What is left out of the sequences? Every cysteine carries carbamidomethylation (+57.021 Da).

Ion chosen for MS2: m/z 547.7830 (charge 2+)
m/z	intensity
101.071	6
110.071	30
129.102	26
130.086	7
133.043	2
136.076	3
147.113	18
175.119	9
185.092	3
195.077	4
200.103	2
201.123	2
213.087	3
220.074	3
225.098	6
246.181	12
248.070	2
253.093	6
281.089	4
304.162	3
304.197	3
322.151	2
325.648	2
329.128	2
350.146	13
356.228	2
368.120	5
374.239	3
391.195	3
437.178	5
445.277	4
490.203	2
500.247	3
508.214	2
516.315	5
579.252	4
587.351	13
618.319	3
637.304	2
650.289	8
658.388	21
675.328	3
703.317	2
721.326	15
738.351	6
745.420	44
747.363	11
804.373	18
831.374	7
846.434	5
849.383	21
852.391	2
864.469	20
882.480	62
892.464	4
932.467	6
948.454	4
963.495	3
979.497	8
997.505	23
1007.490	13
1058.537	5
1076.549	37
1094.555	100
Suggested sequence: PDHSAAAAQVK
Assignment confidence: high, 99%
PTMs: none
Calculated mass: 1093.5516 Da
Intensity explained: 76%
Cleavages seen: 10 of 10
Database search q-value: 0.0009
Residues the ladder does not order: none
Peaks accounted for: 101.071: imm(Q), 110.071: imm(H), 129.102: y1-H2O, 130.086: y1-NH3, 147.113: y1, 185.092: a2, 195.077: b2-H2O, 200.103: int. AQ, 213.087: b2, 225.098: int. HS, 246.181: y2, 253.093: int. DH, 322.151: a3, 325.648: b7++, 350.146: b3, 356.228: y3-H2O, 374.239: y3, 437.178: b4, 445.277: y4, 490.203: b5-H2O, 508.214: b5, 516.315: y5, 579.252: b6, 587.351: y6, 650.289: b7, 658.388: y7, 703.317: b8-H2O, 721.326: b8, 745.420: y8, 831.374: b9-H2O, 849.383: b9, 864.469: y9-H2O, 882.480: y9, 948.454: b10, 979.497: y10-H2O, 997.505: y10, 1094.555: precursor

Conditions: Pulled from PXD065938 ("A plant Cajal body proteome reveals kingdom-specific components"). Organism: Nicotiana benthamiana. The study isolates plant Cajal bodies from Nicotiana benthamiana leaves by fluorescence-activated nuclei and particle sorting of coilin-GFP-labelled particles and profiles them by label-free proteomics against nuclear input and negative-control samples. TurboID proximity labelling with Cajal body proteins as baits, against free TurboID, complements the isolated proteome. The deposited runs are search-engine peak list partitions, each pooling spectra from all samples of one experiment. The sample: material: leaf nuclear fractions and isolated Cajal bodies; extract: fluorescence-activated sorted nuclei and particles, crosslink reversed; method: label-free, Orbitrap Exploris 480, top20 HCD; pooled peak list. The protease used was trypsin. The software merged each recognised isotope cluster into one peak at charge 1.